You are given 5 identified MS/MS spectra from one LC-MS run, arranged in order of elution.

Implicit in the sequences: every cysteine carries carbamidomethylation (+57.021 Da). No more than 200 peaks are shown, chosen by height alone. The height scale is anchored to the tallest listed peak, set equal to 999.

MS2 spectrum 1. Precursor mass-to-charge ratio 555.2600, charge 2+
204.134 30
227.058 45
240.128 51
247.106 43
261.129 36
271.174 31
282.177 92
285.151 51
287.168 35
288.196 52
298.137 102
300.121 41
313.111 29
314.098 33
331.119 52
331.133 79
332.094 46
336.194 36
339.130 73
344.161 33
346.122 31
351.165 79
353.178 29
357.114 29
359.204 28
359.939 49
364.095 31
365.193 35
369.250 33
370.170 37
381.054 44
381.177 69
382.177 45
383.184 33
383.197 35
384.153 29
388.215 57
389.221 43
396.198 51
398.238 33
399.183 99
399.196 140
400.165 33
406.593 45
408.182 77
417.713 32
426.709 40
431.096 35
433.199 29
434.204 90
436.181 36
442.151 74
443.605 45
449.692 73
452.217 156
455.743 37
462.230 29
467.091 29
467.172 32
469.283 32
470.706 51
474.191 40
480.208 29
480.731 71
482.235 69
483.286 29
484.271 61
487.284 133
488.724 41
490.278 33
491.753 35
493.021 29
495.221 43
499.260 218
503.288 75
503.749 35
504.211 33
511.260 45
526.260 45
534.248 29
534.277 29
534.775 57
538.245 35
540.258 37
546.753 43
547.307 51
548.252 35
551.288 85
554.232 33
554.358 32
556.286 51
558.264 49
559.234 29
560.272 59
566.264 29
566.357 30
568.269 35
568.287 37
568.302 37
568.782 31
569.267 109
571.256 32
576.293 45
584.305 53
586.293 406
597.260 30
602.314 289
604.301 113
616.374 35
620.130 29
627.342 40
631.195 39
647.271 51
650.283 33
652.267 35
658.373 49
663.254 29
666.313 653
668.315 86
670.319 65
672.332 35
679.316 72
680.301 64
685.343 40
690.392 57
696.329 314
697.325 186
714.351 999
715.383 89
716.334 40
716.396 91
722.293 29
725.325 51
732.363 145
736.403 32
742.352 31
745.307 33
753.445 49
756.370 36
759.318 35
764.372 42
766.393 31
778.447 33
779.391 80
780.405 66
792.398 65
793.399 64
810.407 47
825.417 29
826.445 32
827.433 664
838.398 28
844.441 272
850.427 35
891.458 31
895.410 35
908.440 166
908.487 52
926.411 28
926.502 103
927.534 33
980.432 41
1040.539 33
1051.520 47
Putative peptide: SNEIDVTM(ox)GK
Posterior probability: 90%
Alternative assignments: nothing close
Mods: oxidation on M8
Precursor mass error: -1.4 ppm
Backbone bonds with an ion: 7 of 9
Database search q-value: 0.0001
Stretches of unproven order: S1-N2, G9-K10
Fragment annotation: 666.313 -> y6 | 602.314 -> y6-CH4SO | 844.441 -> y8-CH4SO | 908.440 -> y8 | 452.217 -> y4 | 487.284 -> y5-CH4SO | 434.204 -> y4-H2O | 551.288 -> y5 | 779.391 -> y7 | 351.165 -> y3 | 388.215 -> y4-CH4SO | 331.119 -> b3 | 546.753 -> precursor-NH3 2+ | 314.098 -> b3-NH3 | 204.134 -> y2 | 313.111 -> b3-H2O | 534.248 -> y5-NH3 | 559.234 -> b5

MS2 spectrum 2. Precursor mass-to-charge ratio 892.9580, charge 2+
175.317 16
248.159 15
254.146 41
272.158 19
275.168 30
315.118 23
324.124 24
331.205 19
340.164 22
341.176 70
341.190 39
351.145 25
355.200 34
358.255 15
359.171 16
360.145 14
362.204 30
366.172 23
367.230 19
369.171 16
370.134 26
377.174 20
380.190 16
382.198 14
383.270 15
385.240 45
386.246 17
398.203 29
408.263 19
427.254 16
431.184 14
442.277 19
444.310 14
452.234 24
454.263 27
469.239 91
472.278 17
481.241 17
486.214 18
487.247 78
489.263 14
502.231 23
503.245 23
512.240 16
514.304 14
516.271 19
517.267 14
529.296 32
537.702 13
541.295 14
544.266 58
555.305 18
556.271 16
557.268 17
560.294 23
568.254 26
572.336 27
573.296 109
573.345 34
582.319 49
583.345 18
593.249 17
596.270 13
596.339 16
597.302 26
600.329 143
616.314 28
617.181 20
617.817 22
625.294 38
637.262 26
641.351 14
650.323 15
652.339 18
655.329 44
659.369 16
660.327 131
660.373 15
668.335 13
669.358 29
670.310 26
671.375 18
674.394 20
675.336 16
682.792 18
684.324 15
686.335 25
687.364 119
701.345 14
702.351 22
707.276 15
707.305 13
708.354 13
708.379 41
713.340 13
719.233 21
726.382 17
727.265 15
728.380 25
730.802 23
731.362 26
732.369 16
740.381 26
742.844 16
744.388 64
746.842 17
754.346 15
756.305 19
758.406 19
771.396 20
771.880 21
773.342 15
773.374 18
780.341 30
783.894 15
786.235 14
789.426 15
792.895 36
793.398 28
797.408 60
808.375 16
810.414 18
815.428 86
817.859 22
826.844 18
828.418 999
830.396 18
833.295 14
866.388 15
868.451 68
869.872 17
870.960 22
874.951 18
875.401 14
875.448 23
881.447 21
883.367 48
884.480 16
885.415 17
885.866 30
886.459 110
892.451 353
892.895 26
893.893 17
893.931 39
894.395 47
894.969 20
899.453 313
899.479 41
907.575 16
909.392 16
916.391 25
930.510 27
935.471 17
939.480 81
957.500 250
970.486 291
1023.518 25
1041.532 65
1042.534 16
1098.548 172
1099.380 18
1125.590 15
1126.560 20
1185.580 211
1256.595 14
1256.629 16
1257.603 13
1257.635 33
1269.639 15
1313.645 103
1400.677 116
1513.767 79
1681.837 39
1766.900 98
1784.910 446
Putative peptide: LSALSGASGAAAPASGPGSAGK
Posterior probability: 99%
Alternative assignments: nothing close
Mods: none
Precursor mass error: -2.8 ppm
Backbone bonds with an ion: 17 of 21
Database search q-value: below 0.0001
Stretches of unproven order: L1-S2, P17-G18, A20-K22
Fragment annotation: 828.418 -> y10 | 1784.910 -> precursor | 899.453 -> y11 | 970.486 -> y12 | 957.500 -> b12 | 1185.580 -> y15 | 1098.548 -> y14 | 600.329 -> b7 | 660.327 -> y8 | 687.364 -> b8 | 1400.677 -> y18 | 886.459 -> b11 | 573.296 -> y7 | 1313.645 -> y17 | 815.428 -> b10 | 939.480 -> b12-H2O | 1513.767 -> y19 | 868.451 -> b11-H2O | 1041.532 -> y13 | 744.388 -> b9 | 797.408 -> b10-H2O | 582.319 -> b7-H2O | 385.240 -> b4 | 254.146 -> b3-H2O | 792.895 -> y20 2+ | 529.296 -> b6 | 275.168 -> y3 | 362.204 -> y4 | 669.358 -> b8-H2O | 793.398 -> y20 2+ isotope | 454.263 -> b5-H2O | 572.336 -> a7 | 731.362 -> y9 | 1023.518 -> y13-H2O | 881.447 -> y11-H2O | 367.230 -> b4-H2O | 272.158 -> b3 | 516.271 -> y6 | 810.414 -> y10-H2O | 386.246 -> b4 isotope | 472.278 -> b5 | 726.382 -> b9-H2O | 556.271 -> y7-NH3 | 659.369 -> a8 | 732.369 -> y9 isotope | 1042.534 -> y13 isotope | 1256.629 -> y16 | 1125.590 -> b14 | 783.894 -> y20-H2O 2+ | 1269.639 -> b16

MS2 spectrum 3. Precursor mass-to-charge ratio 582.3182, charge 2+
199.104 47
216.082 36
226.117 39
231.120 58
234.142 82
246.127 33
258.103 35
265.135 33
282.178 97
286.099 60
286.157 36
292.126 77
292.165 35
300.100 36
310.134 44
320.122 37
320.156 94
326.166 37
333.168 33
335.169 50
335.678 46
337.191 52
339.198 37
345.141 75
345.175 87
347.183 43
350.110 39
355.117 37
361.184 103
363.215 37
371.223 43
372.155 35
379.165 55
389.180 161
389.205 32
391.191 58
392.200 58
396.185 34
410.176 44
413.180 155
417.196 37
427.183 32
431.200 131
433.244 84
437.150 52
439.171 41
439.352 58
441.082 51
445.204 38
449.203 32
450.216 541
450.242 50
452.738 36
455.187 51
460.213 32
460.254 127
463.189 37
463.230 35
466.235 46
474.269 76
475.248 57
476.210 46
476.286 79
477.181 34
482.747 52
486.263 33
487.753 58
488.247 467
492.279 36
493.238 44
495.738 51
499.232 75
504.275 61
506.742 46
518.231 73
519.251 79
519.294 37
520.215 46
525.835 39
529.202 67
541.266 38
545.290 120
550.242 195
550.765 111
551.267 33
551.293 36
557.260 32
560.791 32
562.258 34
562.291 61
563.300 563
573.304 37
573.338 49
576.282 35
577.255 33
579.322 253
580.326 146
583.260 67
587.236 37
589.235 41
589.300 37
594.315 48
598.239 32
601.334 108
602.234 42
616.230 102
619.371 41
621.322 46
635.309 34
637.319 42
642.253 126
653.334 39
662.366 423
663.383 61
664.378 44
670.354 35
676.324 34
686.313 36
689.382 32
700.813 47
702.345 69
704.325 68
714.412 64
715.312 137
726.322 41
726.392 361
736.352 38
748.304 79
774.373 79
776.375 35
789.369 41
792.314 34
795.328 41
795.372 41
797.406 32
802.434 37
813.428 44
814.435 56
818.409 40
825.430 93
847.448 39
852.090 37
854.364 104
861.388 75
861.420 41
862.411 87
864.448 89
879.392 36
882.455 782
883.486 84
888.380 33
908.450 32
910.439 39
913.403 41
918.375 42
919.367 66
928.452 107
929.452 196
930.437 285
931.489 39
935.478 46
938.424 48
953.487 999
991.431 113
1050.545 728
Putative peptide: LPAGYVISESK
Posterior probability: 99%
Alternative assignments: nothing close
Mods: none
Precursor mass error: -1.3 ppm
Backbone bonds with an ion: 8 of 10
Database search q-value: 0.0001
Stretches of unproven order: S8-E9, S10-K11
Fragment annotation: 953.487 -> y9 | 882.455 -> y8 | 1050.545 -> y10 | 563.300 -> y5 | 450.216 -> y4 | 488.247 -> int(PAGYV) | 662.366 -> y6 | 389.180 -> int(PAGY) | 545.290 -> y5-H2O | 601.334 -> b6 | 282.178 -> b3 | 320.156 -> int(GYV) | 825.430 -> y7 | 864.448 -> y8-H2O | 345.175 -> y3-H2O | 433.244 -> int(GYVI) | 234.142 -> y2 | 292.126 -> int(AGY) | 714.412 -> b7 | 573.338 -> a6 | 935.478 -> y9-H2O | 226.117 -> int(PAG) | 339.198 -> b4 | 417.196 -> int(ISES) | 573.304 -> precursor-H2O 2+

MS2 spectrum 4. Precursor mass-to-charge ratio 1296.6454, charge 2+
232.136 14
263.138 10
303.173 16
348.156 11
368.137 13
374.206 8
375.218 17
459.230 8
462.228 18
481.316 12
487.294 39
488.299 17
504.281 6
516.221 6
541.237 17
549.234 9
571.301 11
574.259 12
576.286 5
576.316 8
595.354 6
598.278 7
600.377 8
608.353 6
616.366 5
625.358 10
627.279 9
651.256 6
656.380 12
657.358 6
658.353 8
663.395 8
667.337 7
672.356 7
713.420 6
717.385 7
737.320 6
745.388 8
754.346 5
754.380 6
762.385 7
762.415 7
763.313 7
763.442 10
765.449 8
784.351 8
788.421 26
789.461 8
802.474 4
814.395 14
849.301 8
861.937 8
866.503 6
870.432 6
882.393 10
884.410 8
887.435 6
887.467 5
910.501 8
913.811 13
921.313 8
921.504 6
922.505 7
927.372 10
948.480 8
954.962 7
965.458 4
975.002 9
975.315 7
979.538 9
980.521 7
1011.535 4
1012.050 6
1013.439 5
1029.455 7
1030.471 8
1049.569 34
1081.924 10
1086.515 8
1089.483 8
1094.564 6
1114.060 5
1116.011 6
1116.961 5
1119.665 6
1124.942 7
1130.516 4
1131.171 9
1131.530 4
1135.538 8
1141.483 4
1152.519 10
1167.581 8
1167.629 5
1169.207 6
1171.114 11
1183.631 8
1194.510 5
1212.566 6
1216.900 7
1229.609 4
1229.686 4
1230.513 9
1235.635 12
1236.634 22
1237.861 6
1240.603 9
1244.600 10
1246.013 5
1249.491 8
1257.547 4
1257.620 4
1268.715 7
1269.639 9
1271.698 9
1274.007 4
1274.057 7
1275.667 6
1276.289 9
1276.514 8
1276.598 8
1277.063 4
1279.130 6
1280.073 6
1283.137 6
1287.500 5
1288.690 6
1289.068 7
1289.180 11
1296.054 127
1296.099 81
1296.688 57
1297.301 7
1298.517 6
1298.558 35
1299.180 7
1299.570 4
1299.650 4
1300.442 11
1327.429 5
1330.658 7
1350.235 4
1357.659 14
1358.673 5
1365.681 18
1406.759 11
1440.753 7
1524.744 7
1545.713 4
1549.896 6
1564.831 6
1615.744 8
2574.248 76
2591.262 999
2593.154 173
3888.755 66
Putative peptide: VYAQYEQFTVQGEATNYILAAGR
Posterior probability: 90%
Alternative assignments: nothing close
Mods: none
Precursor mass error: +4.1 ppm
Backbone bonds with an ion: 14 of 22
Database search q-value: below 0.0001
Stretches of unproven order: V1-Y2, A3-Q4, Y5-E6, V10-Q11, G12-E13, A14-N16, G22-R23
Fragment annotation: 487.294 -> y5 | 1049.569 -> y10 | 462.228 -> b4 | 488.299 -> y5 isotope | 303.173 -> y3 | 232.136 -> y2 | 1357.659 -> b11 | 1235.635 -> y12 | 882.393 -> b7 | 763.442 -> y7 | 263.138 -> b2 | 374.206 -> y4 | 600.377 -> y6 | 1029.455 -> b8 | 737.320 -> b6-NH3 | 1212.566 -> b10-NH3 | 754.346 -> b6 | 1358.673 -> b11 isotope | 1130.516 -> b9

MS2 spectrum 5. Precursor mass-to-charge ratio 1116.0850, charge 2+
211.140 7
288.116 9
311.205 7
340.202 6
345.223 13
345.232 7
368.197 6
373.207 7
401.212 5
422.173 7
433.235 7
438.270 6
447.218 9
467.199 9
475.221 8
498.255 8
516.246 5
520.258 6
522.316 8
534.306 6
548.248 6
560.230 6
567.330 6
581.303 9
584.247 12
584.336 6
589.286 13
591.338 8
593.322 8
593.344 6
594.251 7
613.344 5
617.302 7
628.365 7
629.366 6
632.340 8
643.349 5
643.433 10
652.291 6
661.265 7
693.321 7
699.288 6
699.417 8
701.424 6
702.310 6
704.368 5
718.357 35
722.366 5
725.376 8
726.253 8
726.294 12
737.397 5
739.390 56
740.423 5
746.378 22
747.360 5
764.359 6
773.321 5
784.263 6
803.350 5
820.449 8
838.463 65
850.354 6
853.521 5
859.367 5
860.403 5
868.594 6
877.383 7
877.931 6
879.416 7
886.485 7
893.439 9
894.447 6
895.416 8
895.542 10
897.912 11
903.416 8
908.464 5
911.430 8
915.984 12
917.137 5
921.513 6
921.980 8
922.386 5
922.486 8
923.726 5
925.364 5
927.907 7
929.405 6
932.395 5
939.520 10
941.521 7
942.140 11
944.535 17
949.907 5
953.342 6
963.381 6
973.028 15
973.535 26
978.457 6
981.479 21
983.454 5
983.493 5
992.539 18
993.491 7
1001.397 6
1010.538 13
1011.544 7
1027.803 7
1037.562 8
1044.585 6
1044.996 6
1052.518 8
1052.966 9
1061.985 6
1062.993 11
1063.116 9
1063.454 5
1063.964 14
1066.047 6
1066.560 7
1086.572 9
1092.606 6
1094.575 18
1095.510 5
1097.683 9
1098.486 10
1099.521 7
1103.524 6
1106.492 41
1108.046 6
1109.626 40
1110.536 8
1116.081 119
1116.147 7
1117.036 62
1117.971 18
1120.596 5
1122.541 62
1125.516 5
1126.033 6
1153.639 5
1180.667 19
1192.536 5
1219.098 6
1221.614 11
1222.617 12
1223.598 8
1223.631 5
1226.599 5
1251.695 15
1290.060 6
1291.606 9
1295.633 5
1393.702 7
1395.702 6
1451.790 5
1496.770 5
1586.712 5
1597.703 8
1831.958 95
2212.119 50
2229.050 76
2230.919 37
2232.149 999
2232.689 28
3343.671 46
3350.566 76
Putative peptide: TGELPLQVTAVAASFTGQDAVR
Posterior probability: 90%
Alternative assignments: nothing close
Mods: none
Precursor mass error: -1.8 ppm
Backbone bonds with an ion: 13 of 21
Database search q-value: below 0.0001
Stretches of unproven order: T1-E3, L6-Q7, T16-D19, A20-R22
Fragment annotation: 1116.081 -> precursor 2+ | 838.463 -> b8 | 1122.541 -> y11 | 739.390 -> b7 | 1109.626 -> b11 | 746.378 -> y7 | 1180.667 -> b12 | 992.539 -> b10-H2O | 1251.695 -> b13 | 1010.538 -> b10 | 345.223 -> y3 | 1222.617 -> y12 isotope | 915.984 -> y18 2+ | 1221.614 -> y12 | 939.520 -> b9 | 288.116 -> b3 | 893.439 -> y8 | 593.322 -> b6-H2O | 498.255 -> b5 | 820.449 -> b8-H2O | 1393.702 -> y14 | 1011.544 -> b10 isotope | 894.447 -> y8 isotope | 921.513 -> b9-H2O | 1092.606 -> b11-NH3 | 722.366 -> b7-NH3 | 1223.631 -> y12 2nd isotope

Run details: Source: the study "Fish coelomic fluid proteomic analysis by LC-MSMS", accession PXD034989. Whole fluids stacked on NuPAGE gel and in-gel trypsin digested; HPLC fractions digested in solution. nanoLC on Aurora C18 column with 120 min (fluids) or 40 min (fractions) gradient, timsTOF Pro PASEF DDA. The proteins had been digested by trypsin. Instrument: timsTOF Pro.